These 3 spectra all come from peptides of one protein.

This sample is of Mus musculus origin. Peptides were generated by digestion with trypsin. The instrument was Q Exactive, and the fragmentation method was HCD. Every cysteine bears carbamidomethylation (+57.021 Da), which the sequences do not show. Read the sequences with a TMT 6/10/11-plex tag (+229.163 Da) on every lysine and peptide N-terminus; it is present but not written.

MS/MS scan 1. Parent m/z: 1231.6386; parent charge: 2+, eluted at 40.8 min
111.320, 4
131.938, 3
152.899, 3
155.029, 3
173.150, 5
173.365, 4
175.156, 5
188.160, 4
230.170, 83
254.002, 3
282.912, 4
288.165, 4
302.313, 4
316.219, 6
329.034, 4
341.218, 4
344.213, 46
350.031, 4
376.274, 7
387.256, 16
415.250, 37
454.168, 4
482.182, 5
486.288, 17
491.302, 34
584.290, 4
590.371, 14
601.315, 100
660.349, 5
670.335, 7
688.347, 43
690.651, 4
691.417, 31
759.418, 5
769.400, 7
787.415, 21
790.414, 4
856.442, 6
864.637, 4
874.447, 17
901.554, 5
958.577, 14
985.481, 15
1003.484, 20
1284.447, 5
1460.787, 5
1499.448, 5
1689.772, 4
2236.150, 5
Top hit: NAADSVSEPSESTGPITVKD
ID confidence: 0.99
Ions assigned:
230.170,cleaved tag
316.219,a1
344.213,b1
387.256,a2
415.250,b2
486.288,b3
491.302,y2
584.290,b4-NH3
590.371,y3
601.315,b4
660.349,a5
670.335,b5-H2O
688.347,b5
691.417,y4
759.418,a6
769.400,b6-H2O
787.415,b6
856.442,b7-H2O
874.447,b7
901.554,y6
958.577,y7
985.481,b8-H2O
1003.484,b8

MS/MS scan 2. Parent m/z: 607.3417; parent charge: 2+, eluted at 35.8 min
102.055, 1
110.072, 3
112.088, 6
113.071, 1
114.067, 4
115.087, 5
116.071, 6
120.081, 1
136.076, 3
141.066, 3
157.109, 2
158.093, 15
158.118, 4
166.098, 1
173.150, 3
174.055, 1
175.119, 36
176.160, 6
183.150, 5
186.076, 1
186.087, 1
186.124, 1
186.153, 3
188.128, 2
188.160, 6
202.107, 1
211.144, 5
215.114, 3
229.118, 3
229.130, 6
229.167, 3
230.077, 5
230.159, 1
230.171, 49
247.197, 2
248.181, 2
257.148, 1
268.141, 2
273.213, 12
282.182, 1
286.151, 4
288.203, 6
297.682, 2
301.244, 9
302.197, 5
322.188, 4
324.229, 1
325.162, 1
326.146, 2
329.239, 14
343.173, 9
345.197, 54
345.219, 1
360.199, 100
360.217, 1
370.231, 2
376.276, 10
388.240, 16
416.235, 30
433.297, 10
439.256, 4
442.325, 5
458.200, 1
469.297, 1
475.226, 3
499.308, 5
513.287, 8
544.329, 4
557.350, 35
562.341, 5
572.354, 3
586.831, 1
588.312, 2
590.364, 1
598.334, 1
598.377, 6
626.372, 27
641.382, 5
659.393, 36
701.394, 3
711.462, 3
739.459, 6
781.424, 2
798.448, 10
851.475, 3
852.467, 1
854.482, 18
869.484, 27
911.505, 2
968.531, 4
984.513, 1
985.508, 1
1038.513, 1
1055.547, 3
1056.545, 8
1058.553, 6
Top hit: DAPLLDGGAR
ID confidence: 0.99
Ions assigned:
112.088,immonium R-NH3
157.109,y1-H2O
158.093,y1-NH3
175.119,y1
183.150,int PL-CO
186.087,int GGA
211.144,int PL
229.118,int LD
229.130,y2-NH3
230.077,int DGG
230.171,cleaved tag
282.182,int APL
286.151,y3-NH3
324.229,int PLL
343.173,y4-NH3
345.197,b1
360.199,y4
388.240,a2
416.235,b2
439.256,int PLLD
458.200,y5-NH3
475.226,y5
513.287,b3
588.312,y6
598.334,prec-H2O²⁺
598.377,a4
626.372,b4
701.394,y7
711.462,a5
739.459,b5
781.424,y8-NH3
798.448,y8
851.475,y9-H2O
854.482,b6
869.484,y9
911.505,b7
968.531,b8

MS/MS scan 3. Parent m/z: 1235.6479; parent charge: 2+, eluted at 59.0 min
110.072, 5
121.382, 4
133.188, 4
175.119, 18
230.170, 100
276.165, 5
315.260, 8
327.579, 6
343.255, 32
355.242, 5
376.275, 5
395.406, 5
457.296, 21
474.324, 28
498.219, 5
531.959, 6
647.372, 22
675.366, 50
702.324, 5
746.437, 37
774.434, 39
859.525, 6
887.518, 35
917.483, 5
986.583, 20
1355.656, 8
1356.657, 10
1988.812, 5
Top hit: LNW[+31.9898]VIVEGECLTASYVVTR
ID confidence: 0.90
Ions assigned:
175.119,y1
230.170,cleaved tag
276.165,y2
315.260,a1
343.255,b1
457.296,b2
647.372,a3
675.366,b3
746.437,a4
774.434,b4
859.525,a5
887.518,b5
986.583,b6
1355.656,y12
1356.657,y12+i

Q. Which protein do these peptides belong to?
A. Titin (Ttn, A2ASS6).